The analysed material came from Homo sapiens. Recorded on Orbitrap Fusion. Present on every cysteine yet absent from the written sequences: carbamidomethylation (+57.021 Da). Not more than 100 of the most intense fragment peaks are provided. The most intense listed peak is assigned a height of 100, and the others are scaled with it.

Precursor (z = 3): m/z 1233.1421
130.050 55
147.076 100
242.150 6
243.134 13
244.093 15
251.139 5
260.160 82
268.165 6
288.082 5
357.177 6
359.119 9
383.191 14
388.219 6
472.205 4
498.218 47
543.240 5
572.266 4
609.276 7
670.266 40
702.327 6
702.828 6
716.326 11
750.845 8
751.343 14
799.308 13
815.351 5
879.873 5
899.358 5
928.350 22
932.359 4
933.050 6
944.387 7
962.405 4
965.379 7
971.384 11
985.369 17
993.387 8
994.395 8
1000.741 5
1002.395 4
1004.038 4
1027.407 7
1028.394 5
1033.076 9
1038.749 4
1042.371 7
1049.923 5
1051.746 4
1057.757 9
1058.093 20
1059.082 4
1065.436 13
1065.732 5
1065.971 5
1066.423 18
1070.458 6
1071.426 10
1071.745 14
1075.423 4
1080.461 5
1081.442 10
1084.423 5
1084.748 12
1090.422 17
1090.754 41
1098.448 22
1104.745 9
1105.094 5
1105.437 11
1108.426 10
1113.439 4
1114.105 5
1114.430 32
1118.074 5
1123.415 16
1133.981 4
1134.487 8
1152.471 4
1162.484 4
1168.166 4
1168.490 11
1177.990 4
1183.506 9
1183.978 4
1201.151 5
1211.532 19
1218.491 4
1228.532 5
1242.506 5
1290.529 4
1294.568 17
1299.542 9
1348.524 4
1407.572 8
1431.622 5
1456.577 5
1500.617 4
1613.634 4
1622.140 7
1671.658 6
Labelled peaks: 147.076 y1 +Q; 260.160 y2 +L; 388.219 y4 +GA; 268.165 b2 +TR(+10.01); 383.191 b3 +D; 498.218 b4 +D; 670.266 b6 +GD; 799.308 b7 +E; 928.350 b8 +E; 985.369 b9 +G; 1098.448 b10 +L; 1211.532 b11 +L; 1042.371 b17++; 130.050 y1-NH3; 242.150 y2-H2O; 243.134 y2-NH3; 1002.395 y10-H2O; 1348.524 y23-NH3++; 251.139 b2-NH3; 1294.568 b12-H3PO4; 1431.622 b13-H3PO4; 716.326 b13-H3PO4++; 993.387 b17-H3PO4++; 1049.923 b18-H3PO4++; 1290.529 b22-H3PO4++; 1070.458 a10; 244.093 internal QD; 288.082 internal DDG; 357.177 internal DGAL; 359.119 internal ADDG
Proposed sequence: TR(+10.01)DDGDEEGLLT(+79.97)HS(+79.97)EEELEHSQDTDADDGALQ (high)
Chemical formula: C134[13C]6H217N37[15N]4O72P2; Theoretical neutral mass: 3696.4137 Da; Mass error: -2.5 ppm; Share of listed intensity explained: 50%; Protein match: RNA-binding protein Raly (RALY, Q9UKM9); Protein's organism: Homo sapiens